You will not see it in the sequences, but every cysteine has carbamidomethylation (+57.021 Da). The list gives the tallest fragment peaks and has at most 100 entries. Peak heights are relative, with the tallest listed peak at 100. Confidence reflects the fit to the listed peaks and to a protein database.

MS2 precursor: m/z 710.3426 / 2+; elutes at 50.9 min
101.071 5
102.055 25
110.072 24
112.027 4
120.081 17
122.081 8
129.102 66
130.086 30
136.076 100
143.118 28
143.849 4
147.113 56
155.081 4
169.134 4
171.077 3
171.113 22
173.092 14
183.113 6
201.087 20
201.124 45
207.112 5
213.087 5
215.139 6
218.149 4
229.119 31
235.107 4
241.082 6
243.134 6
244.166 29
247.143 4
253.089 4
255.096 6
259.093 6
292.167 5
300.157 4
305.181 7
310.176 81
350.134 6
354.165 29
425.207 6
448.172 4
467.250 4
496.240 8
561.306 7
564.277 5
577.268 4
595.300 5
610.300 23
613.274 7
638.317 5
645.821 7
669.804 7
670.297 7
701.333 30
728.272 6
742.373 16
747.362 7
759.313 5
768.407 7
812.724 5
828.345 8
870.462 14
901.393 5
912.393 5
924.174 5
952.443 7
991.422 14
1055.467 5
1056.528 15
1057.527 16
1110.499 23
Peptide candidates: {"EAYGEKFVADYK": "99%"}
Mods: none
Monoisotopic mass: 1418.6718 Da
Intensity explained: 63%
Bonds covered: 10 of 11
Protein: Retinol dehydrogenase 16 (RDH16, O75452)
Residues whose order the peaks leave open: G4-E5
Peaks accounted for: 102.055: a1; 120.081: F immonium; 129.102: y1-H2O; 130.086: y1-NH3; 136.076: Y immonium; 143.118: int. VA-CO; 147.113: y1; 171.113: int. VA; 173.092: a2; 201.087: b2; 207.112: int. AY-CO; 235.107: int. AY; 247.143: int. FV; 310.176: y2; 350.134: int. YGE; 425.207: y3; 496.240: y4; 595.300: y5; 610.300: y10++; 645.821: y11++; 701.333: p-H2O++; 742.373: y6; 870.462: y7; 1056.528: y9; 1057.527: y9 M+1; 1110.499: b10

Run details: Source species: Homo sapiens. Sample details: method: Q Exactive, LC-MS/MS. For digestion, trypsin was used. Fragmentation was carried out by HCD.